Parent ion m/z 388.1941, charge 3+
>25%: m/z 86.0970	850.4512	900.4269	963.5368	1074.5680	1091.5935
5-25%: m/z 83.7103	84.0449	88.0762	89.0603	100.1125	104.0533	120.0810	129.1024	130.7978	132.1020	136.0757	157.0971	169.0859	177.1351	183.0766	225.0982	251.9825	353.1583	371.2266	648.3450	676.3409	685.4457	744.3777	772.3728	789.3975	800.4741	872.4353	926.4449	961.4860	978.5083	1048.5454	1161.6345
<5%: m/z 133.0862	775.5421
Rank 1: SHYERVQML
Conf.: 0.99
Modifications: none
Molecular formula: C50H79N15O15S
Monoisotopic mass: 1161.5601 Da
Bonds covered: 4 of 8
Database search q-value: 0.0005
Protein: Pre-mRNA-processing-splicing factor 8 (PRPF8, Q6P2Q9)
Residues: 2254-2262
Order taken from the database: S1-H2, Y3-V6
Explained peaks:
132.1020 → y1
225.0982 → b2
772.3728 → b6
900.4269 → b7
744.3777 → a6
872.4353 → a7
84.0449 → Imm-E-H2O
86.0970 → Imm-L/I
104.0533 → Imm-M
136.0757 → Imm-Y

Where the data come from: The sample was taken from Homo sapiens. Recorded for this sample: material: lung tumor tissue; clinical group: non-small cell lung carcinoma; extract: MHC class I immunoprecipitation (W6/32), eluted peptides. The experiment did not involve protease digestion of the sample. Acquisition was done on orbitrap.